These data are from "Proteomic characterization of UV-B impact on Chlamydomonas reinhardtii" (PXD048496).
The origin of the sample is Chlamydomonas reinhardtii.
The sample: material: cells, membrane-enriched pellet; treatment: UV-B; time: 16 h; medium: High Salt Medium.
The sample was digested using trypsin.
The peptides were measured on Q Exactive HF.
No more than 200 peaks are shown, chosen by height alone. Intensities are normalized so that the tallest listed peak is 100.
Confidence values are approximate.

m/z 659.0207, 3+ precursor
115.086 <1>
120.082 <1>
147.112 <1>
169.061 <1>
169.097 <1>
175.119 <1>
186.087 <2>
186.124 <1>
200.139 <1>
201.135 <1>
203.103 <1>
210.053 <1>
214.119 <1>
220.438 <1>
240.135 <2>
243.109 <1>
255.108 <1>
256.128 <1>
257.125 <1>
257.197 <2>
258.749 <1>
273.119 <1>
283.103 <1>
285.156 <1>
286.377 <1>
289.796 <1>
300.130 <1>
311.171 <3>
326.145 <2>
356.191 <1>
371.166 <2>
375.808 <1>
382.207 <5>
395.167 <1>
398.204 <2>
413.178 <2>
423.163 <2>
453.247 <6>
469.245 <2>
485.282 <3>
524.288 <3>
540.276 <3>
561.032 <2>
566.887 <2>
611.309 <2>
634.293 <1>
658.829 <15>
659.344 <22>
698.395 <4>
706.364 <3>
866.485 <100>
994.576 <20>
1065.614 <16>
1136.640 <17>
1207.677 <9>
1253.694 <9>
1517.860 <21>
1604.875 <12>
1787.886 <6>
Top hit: GGANASPAAAAAAKPAAAAPAAAR (99%)
Mods: none
Molecular formula: C83H139N29O27
Theoretical neutral mass: 1974.0395 Da
Precursor mass error: +0.4 ppm
Explained intensity: 74%
Cleavages seen: 12 of 23
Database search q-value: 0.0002
From protein: Brix domain-containing protein (CHLRE_02g095400v5, A0A2K3E1Y3)
Protein positions: 29-52
Species: Chlamydomonas reinhardtii
Measured neutral mass: 1974.040 Da
Assigned peaks: internal PA (169.097), y1 (175.119), b3 (186.087), internal AK (200.139), internal AAA (214.119), internal PAA (240.135), internal GAN (243.109), internal NAS-H2O (255.108), internal ASP (256.128), internal ANA (257.125), internal NAS (273.119), b4-NH3 (283.103), internal AAAA (285.156), b4 (300.130), internal PAAA (311.171), b5 (371.166), internal PAAAA (382.207), internal PAAAAA (453.247), y5 (485.282), y8 (698.395), y10 (866.485), y11 (994.576), y12 (1065.614), y13 (1136.640), y14 (1207.677), y18 (1517.860), y19 (1604.875)